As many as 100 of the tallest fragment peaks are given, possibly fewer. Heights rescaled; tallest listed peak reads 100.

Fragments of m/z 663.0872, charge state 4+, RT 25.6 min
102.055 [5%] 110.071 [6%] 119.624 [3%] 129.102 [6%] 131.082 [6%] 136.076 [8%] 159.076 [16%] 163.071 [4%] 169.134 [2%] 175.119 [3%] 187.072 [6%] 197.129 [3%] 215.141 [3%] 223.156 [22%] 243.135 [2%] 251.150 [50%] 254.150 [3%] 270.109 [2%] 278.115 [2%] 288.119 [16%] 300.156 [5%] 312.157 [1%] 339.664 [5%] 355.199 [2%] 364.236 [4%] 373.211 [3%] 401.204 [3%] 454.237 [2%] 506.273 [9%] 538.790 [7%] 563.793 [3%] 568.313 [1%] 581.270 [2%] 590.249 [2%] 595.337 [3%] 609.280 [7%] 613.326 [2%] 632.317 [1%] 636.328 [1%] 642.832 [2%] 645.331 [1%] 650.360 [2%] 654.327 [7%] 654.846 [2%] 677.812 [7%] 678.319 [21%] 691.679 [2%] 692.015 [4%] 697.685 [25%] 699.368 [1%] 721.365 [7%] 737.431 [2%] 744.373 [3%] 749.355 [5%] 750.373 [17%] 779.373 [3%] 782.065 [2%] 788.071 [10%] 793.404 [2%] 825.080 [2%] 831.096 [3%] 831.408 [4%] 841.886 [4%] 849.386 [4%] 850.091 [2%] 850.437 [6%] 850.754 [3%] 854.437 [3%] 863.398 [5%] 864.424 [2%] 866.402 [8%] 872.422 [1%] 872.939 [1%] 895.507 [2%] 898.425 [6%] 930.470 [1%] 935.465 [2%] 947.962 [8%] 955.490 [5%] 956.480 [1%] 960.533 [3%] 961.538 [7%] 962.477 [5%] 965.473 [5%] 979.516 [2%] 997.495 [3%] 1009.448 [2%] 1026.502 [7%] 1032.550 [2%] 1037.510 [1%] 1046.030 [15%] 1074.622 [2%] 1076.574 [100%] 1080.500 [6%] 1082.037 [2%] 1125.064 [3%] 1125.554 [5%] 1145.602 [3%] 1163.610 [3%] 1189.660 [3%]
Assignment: TGELSAPVVLGRDHHDVSGTDSPFR 90%
Elemental formula: C113H177N35O39 | Mass error: +9.6 ppm | From protein: Urocanate hydratase (hutU, F0RD00) | Residues: 525-549 | Species: Cellulophaga lytica | Precursor neutral mass: 2648.320 Da
Ion assignments: 697.69 y19+++; 750.37 y21+++; 159.08 b2; 288.12 b3; 1046.03 y19++; 788.07 y22+++; 506.27 y4; 866.40 y8; 947.96 y17++; 721.37 y20+++; 609.28 y11++; 677.81 y12++; 110.07 imm. H; 131.08 a2; 1080.50 y10; 898.43 y16++; 965.47 y9; 300.16 int(GEL); 955.49 b19-H2O++; 102.06 imm. E; 841.89 y15++; 849.39 y8-NH3; 997.50 y18++; 175.12 y1; 831.10 y23+++; 744.37 b22+++; 779.37 y7; 401.20 b4; 1125.06 y21++; 373.21 a4; 850.09 y24+++; 355.20 int(SAPV); 270.11 b3-H2O; 1037.51 y19-NH3++; 632.32 y17+++
Probably co-isolated: HLPETVFTGAVR [z=2] - 251.15 b2; 650.36 y6; 979.52 y9; 1076.57 y10; 1189.66 y11

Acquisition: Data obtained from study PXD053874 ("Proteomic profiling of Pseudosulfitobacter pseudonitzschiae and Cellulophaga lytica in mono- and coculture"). Species in the dataset: Cellulophaga lytica and Pseudosulfitobacter pseudonitzschiae. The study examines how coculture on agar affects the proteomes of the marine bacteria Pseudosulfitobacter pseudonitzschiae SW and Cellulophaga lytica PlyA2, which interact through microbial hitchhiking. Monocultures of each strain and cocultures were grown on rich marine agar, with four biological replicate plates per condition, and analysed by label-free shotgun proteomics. Sample conditions: material: cells from agar colonies; medium: RMAR agar (1.2% agar). The digestion used trypsin. Instrument: Orbitrap Exploris 480; fragmentation: HCD.